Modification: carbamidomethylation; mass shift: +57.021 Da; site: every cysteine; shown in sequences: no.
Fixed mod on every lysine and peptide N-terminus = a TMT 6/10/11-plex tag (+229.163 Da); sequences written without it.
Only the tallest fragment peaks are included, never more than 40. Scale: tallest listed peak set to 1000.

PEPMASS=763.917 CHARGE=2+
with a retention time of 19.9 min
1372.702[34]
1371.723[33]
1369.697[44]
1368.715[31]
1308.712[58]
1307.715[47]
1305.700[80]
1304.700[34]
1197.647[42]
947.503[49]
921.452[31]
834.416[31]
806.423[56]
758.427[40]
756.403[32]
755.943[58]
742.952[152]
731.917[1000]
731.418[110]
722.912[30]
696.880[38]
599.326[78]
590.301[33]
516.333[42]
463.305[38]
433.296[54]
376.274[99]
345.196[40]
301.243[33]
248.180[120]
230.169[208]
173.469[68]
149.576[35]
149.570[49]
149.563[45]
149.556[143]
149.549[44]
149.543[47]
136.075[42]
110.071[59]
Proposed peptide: DTSGPFLM(+15.99)GK
ID confidence: 90%
PTMs: oxidation on M8; Chemical formula: C62[13C]8H113N13[15N]2O20S; Bonds covered: 6 of 9; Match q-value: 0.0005; From protein: GST N-terminal domain-containing protein (CTHT_0068990, G0SH75); Position in protein: 219-228; Order not fixed by the main ion series: T2-G4, P5-F6
Assignments: 731.917 (parent-64^2); 230.169 (whole tag); 376.274 (y1); 806.423 (a6); 433.296 (y2); 947.503 (b7); 516.333 (y3-64); 345.196 (b1); 590.301 (b4); 834.416 (b6)

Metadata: Biological source: Thermochaetoides thermophila. The sample: strain: CGMCC 3.17990; material: mycelium; medium: CCM medium; time: 3 days growth; temperature: 30, 50 and 55 °C mixed in one TMT set; fraction: 7. The proteins were cleaved with trypsin. Acquisition: HCD on Q Exactive Plus.